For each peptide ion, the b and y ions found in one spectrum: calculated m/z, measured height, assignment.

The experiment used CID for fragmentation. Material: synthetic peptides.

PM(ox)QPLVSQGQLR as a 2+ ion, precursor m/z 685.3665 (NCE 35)
245.095=15 b2
288.203=2 y2
373.154=27 b3
394.225=1 y7^2+
416.262=1 y3
450.767=1 y8^2+
470.207=1 b4
473.283=8 y4
499.293=3 y9^2+
563.322=5 y10^2+
583.291=6 b5
601.342=8 y5
636.840=6 y11^2+
688.374=4 y6
769.391=2 b7
787.442=15 y7
897.450=4 b8
900.526=4 y8
954.471=1 b9
997.579=100 y9
1082.530=2 b10
1125.637=36 y10
1195.614=3 b11
1272.673=1 y11

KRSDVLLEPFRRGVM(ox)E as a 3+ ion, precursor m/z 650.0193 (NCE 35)
244.135=1 b4^2+
285.203=5 b2
295.096=3 y2
304.147=4 y5^2+
350.211=4 b6^2+
372.235=2 b3
382.198=1 y6^2+
394.164=1 y3
406.753=5 b7^2+
451.186=2 y4
455.732=4 y7^2+
471.274=8 b8^2+
487.262=30 b4
504.258=100 y8^2+
568.779=6 y9^2+
586.331=27 b5
607.287=98 y5
625.322=4 y10^2+
671.385=4 b11^2+
681.864=4 y11^2+
699.415=54 b6
731.398=46 y12^2+
749.436=5 b12^2+
763.388=4 y6
788.911=4 y13^2+
812.499=10 b7
827.481=5 b14^2+
832.427=29 y14^2+
900.999=21 b15^2+
910.456=15 y7
910.478=15 y15^2+
941.541=75 b8
1007.509=1 y8
1038.594=2 b9
1136.552=1 y9
1185.663=1 b10
1341.764=1 b11
1362.720=1 y11
1653.955=1 b14

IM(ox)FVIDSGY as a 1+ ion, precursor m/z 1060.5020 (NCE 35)
326.135=2 y3
408.195=33 b3
441.162=4 y4
507.264=100 b4
554.246=16 y5
620.348=85 b5
653.314=17 y6
735.375=60 b6
800.383=40 y7
822.407=60 b7
879.428=88 b8
947.418=4 y8

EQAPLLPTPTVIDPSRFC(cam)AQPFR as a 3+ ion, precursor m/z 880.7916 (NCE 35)
258.108=1 b2
274.153=1 y4^2+
322.187=1 y2
329.146=1 b3
419.240=1 y3
426.198=1 b4
463.221=1 y7^2+
539.282=1 b5
541.272=1 y8^2+
547.299=1 y4
618.336=1 y5
633.314=2 y10^2+
652.366=4 b6
690.828=1 y11^2+
747.370=1 y12^2+
749.419=1 b7
778.366=1 y6
796.904=1 y13^2+
847.428=1 y14^2+
850.467=1 b8
858.470=1 b16^2+
895.954=3 y15^2+
925.435=1 y7
946.478=1 y16^2+
947.520=1 b9
995.004=100 y17^2+
1047.538=1 b19^2+
1048.567=1 b10
1051.546=19 y18^2+
1081.536=1 y8
1108.088=2 y19^2+
1111.567=1 b20^2+
1147.636=1 b11
1156.615=34 y20^2+
1160.094=1 b21^2+
1168.568=1 y9
1192.133=10 y21^2+
1233.628=1 b22^2+
1260.720=1 b12
1265.621=1 y10
1375.747=1 b13
1380.648=1 y11
1472.800=1 b14
1493.732=1 y12
1559.832=1 b15
1693.848=1 y14